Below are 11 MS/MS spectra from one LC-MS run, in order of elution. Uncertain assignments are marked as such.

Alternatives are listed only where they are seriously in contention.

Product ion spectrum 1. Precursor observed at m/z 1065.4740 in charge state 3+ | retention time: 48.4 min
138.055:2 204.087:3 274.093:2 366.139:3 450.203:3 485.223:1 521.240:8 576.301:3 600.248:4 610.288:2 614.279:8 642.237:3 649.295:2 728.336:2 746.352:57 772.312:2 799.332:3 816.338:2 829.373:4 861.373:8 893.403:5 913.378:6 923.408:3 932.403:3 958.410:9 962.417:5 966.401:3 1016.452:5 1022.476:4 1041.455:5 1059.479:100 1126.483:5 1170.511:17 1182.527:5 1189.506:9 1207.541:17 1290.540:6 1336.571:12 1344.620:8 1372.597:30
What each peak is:
mz,ion
450.203,y4
521.240,y5
600.248,internal-PQAGMD
610.288,internal-PTDPQA
649.295,y6
728.336,y7-H2O
746.352,y7
861.373,y8
932.403,b7
962.417,y9
1041.455,y10-H2O
1059.479,y10
1170.511,y11-NH3
1189.506,b9
1290.540,b10
Peptide call: YQDQM(ox)IHEQTQNQSEQQPTDPQAGMDK picked at isotope +3
Estimated confidence: 80%
Other candidates: YQDQM(ox)IHEQTQN(deam)QSEQQPTDPQAGMDK picked at isotope +2 (prob. 5%)
Protein match: Inner membrane complex protein IMC2A (BN1205_068950, B9Q8E3)
Protein positions: 166-192
Taxon: Toxoplasma gondii

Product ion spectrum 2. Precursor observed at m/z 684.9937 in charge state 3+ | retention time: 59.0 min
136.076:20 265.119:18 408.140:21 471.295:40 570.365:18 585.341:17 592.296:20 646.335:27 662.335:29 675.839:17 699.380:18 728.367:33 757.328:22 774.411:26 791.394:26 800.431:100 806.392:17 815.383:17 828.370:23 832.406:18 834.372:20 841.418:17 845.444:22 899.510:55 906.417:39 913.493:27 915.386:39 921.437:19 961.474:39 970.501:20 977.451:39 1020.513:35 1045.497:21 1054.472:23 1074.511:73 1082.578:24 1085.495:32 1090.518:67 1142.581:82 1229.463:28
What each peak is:
mz,ion
592.296,y6
791.394,y9
815.383,b8-NH3
832.406,b8
906.417,y10
977.451,y11
1074.511,y12
Peptide call: FTQAANAQFPAN(deam)GAATAADSK
Estimated confidence: 90%
Other candidates: none found
Mods: deamidation on N12
Calculated monoisotopic mass: 2051.9548 Da
Precursor error: +2.2 ppm
Cleavages seen: 6 of 20
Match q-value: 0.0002
Protein match: NAC domain-containing protein (BN1205_043715, A0A125YY49)
Protein positions: 118-138
Taxon: Toxoplasma gondii
Order not shown by the fragments: F1-Q8, G13-A15, T16-K21

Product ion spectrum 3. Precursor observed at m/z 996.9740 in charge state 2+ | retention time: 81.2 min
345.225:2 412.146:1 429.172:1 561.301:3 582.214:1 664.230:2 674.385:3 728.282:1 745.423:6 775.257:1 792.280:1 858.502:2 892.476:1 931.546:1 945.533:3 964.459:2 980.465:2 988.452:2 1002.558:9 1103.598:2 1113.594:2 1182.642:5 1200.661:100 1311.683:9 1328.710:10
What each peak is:
mz,ion
345.225,y3
429.172,internal-N(deam)GQQ
561.301,y5
664.230,b6
674.385,y6
728.282,b7-CH4SO
745.423,y7
775.257,b7-NH3
792.280,b7
858.502,y8
945.533,y9
1002.558,y10
1103.598,y11
1182.642,y12-H2O
1200.661,y12
1311.683,y13-NH3
1328.710,y13
Peptide call: SM(ox)EN(deam)GQQPTGSLALTDAVR picked at isotope +1
Estimated confidence: 85%
Other candidates: none found
Mods: oxidation on M2 and deamidation on N4
Calculated monoisotopic mass: 1990.9266 Da
Cleavages seen: 10 of 18
Order not shown by the fragments: S1-Q6, T15-D16, A17-R19

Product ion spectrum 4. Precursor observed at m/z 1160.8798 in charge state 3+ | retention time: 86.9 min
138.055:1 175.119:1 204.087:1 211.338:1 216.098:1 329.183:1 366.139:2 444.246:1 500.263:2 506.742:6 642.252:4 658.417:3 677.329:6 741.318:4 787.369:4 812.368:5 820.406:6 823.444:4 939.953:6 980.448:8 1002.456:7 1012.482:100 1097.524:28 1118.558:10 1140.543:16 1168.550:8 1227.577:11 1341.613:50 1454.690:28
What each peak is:
mz,ion
175.119,y1
216.098,internal-SQ
500.263,y4
506.742,y9 2+
642.252,b5
677.329,b6-CH4SO
741.318,b6
787.369,y7
812.368,b7
980.448,b9-H2O
1012.482,y9
1097.524,b10
1140.543,y10
1168.550,b11
1227.577,y11
1341.613,y12
1454.690,y13
Peptide call: IM(ox)EDHVASVVAGEAQEENVINSQPQGTETSHR picked at isotope +2
Estimated confidence: 80%
Other candidates: IM(ox)EDHVASVVAGEAQEEN(deam)VINSQPQGTETSHR picked at isotope +1 (prob. 5%)
Protein match: Dense granule protein GRA14 (BN1205_091840, B6KF82)
Protein positions: 232-263
Taxon: Toxoplasma gondii

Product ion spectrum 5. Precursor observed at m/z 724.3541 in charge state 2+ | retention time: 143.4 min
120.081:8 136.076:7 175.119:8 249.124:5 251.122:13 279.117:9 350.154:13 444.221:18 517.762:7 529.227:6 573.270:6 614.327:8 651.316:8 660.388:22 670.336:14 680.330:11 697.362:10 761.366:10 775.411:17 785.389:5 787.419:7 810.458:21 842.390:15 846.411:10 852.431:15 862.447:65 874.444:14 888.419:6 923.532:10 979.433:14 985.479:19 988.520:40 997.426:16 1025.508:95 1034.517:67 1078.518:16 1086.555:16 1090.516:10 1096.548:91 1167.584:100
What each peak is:
mz,ion
120.081,immonium F
136.076,immonium Y
175.119,y1
251.122,a2
279.117,b2
350.154,b3
660.388,y5
775.411,y6
862.447,y7
1025.508,y8
1096.548,y9
1167.584,y10
Peptide call: MFAAYSDC(cam)IVLR picked at isotope +2
Estimated confidence: 99%
Other candidates: none found
Mods: carbamidomethylation on C8
Calculated monoisotopic mass: 1444.6843 Da
Cleavages seen: 7 of 11
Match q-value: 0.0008
Protein match: Aspartate carbamoyltransferase (BN1205_084770, B6KKZ3)
Protein positions: 150-161
Taxon: Toxoplasma gondii
Order not shown by the fragments: M1-F2, C8-L11

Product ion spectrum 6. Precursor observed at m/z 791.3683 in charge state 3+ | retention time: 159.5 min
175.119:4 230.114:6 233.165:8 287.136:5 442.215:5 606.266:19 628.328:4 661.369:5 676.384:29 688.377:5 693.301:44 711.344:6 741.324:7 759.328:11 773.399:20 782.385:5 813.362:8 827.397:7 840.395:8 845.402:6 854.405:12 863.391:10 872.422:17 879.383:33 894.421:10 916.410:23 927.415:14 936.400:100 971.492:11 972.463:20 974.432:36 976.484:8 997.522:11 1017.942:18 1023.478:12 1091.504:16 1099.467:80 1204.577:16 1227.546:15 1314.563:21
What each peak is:
mz,ion
175.119,y1
287.136,y2-NH3
606.266,y5
693.301,y6
879.383,y7
936.400,y8
1099.467,y9
1314.563,y11
Peptide call: LTESLC(cam)ALVASQYGWSGNMER
Estimated confidence: 90%
Other candidates: none found
Mods: carbamidomethylation on C6
Calculated monoisotopic mass: 2371.0937 Da
Precursor error: -4.5 ppm
Cleavages seen: 7 of 20
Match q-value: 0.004
Protein match: Putative endoplasmin-like protein (HSP90B2P, Q58FF3)
Protein positions: 279-299
Taxon: Homo sapiens
Specificity: one end was not made by the enzyme
Order not shown by the fragments: L1-A10, S11-Q12, G17-E20

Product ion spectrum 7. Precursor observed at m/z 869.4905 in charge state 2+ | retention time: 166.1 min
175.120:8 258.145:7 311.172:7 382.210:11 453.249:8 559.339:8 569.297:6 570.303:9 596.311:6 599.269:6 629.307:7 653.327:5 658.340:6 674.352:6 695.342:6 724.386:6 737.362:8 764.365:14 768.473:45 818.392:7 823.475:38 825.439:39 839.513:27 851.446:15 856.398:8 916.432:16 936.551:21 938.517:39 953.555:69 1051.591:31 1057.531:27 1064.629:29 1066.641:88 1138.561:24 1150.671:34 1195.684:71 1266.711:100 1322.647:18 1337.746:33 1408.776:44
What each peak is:
mz,ion
175.120,y1
258.145,b3
311.172,b4-H2O
382.210,b5-H2O
453.249,b6-H2O
653.327,b8-H2O
768.473,y8
839.513,y9
953.555,y10
1066.641,y11
1195.684,y12
1266.711,y13
1337.746,y14
Peptide call: SVAAAAAELNAPLAAAVAR picked at isotope +1
Estimated confidence: 99%
Other candidates: none found
Mods: none
Calculated monoisotopic mass: 1735.9581 Da
Cleavages seen: 9 of 18
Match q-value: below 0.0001
Protein match: non-specific serine/threonine protein kinase (TGRH88_064970, A0A7J6JVG8)
Protein positions: 411-429
Taxon: Toxoplasma gondii
Order not shown by the fragments: S1-A3, P12-A18

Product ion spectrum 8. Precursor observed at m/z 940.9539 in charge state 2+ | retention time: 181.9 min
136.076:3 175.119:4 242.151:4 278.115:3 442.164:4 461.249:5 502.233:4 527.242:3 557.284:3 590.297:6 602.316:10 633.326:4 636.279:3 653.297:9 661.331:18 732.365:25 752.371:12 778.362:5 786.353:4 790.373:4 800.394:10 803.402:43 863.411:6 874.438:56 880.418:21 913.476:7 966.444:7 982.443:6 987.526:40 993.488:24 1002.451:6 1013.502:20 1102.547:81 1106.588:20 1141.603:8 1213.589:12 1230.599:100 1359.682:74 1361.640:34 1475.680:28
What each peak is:
mz,ion
136.076,immonium Y
175.119,y1
242.151,b3
278.115,internal-YN
461.249,y4
502.233,b5-NH3
590.297,y5
661.331,y6
732.365,y7
778.362,b7
803.402,y8
874.438,y9
987.526,y10
1102.547,y11
1213.589,y12-NH3
1230.599,y12
1361.640,y13
1475.680,y14
Peptide call: AAVYNMQDLAAAAENATR picked at isotope +1
Estimated confidence: 99%
Other candidates: none found
Mods: none
Calculated monoisotopic mass: 1878.8894 Da
Cleavages seen: 13 of 17
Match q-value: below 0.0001
Protein match: Putative transmembrane protein (BN1205_069710, B9Q3H0)
Protein positions: 248-265
Taxon: Toxoplasma gondii
Order not shown by the fragments: A1-V3, N15-T17

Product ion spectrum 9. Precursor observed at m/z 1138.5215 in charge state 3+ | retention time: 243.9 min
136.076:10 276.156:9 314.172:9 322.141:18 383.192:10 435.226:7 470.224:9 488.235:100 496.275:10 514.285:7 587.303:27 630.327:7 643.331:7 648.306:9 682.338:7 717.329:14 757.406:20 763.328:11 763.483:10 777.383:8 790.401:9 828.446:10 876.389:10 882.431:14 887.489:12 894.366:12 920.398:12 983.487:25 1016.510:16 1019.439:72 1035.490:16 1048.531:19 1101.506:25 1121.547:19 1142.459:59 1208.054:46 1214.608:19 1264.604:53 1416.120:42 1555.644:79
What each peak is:
mz,ion
136.076,immonium Y
322.141,b3
435.226,b4
648.306,y6
763.328,y7
920.398,y16 2+
1019.439,y18 2+
1142.459,y10
1208.054,y21 2+
1555.644,y14
Peptide call: SAYLFGDSGVTLYPTHFANLDSYEDASDAER picked at isotope +2
Estimated confidence: 90%
Other candidates: none found
Mods: none
Calculated monoisotopic mass: 3410.5215 Da
Cleavages seen: 9 of 30
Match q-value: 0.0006
Protein match: Putative transmembrane protein (BN1205_044930, B9QFF3)
Protein positions: 1867-1897
Taxon: Toxoplasma gondii
Order not shown by the fragments: S1-Y3, F5-V10, T11-Y13, P14-T15, H16-F17, A18-D21, S22-E24, A26-R31

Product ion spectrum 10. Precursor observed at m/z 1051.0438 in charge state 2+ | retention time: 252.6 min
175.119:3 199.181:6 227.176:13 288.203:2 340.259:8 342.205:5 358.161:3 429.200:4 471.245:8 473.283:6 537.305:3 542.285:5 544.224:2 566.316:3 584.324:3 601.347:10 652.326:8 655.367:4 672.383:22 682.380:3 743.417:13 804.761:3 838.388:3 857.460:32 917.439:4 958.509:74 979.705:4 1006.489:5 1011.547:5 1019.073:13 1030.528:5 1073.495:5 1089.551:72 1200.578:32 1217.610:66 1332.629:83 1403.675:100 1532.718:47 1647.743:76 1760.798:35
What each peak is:
mz,ion
175.119,y1
199.181,a2
227.176,b2
288.203,y2
340.259,b3
342.205,internal-ILD
358.161,internal-LDE
429.200,internal-LDEA
471.245,y9-NH3 2+
473.283,y4
601.347,y5
672.383,y6
743.417,y7
857.460,y8
958.509,y9
1011.547,b9
1089.551,y10
1200.578,y11-NH3
1217.610,y11
1332.629,y12
1403.675,y13
1532.718,y14
1647.743,y15
Peptide call: LIILDEADQMTNAAQNALR picked at isotope +1
Estimated confidence: 99%
Other candidates: none found
Mods: none
Calculated monoisotopic mass: 2099.0681 Da
Cleavages seen: 16 of 18
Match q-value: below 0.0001
Order not shown by the fragments: N16-A17

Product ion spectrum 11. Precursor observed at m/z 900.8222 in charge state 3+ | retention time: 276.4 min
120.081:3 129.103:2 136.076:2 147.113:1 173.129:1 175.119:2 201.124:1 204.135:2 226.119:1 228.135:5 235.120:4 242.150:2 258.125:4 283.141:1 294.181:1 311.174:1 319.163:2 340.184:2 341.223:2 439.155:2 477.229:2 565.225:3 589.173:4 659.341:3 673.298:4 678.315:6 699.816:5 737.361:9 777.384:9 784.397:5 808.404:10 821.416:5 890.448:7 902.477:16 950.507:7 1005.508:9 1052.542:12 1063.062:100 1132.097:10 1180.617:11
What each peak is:
mz,ion
129.103,y1-H2O
147.113,y1
173.129,internal-LS-CO
201.124,internal-LS
204.135,y2
228.135,b2
235.120,internal-PH
242.150,internal-QL
319.163,y3
341.223,b3
565.225,y5
678.315,y6
777.384,y7
784.397,b7-NH3
1005.508,y9
1063.062,y19 2+
Peptide call: VQLPHPEILSVLRPDDIVLMDDGK picked at isotope +1
Estimated confidence: 90%
Other candidates: none found
Mods: none
Calculated monoisotopic mass: 2698.4364 Da
Cleavages seen: 10 of 23
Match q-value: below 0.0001
Protein match: pyruvate kinase (BN1205_105190, B6KVA2)
Protein positions: 449-472
Taxon: Toxoplasma gondii
Order not shown by the fragments: V1-Q2, P4-H5, P6-D15, D16-I17, M20-D21

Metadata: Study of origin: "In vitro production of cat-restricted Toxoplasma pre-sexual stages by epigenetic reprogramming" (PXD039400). The study covers Homo sapiens and Toxoplasma gondii RH. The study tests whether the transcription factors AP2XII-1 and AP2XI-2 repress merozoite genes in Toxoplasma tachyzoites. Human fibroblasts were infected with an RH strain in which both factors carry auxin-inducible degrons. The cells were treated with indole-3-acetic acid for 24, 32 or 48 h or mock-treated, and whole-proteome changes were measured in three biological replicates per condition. Digestion enzyme: trypsin. Note that the instrument was Q Exactive HF.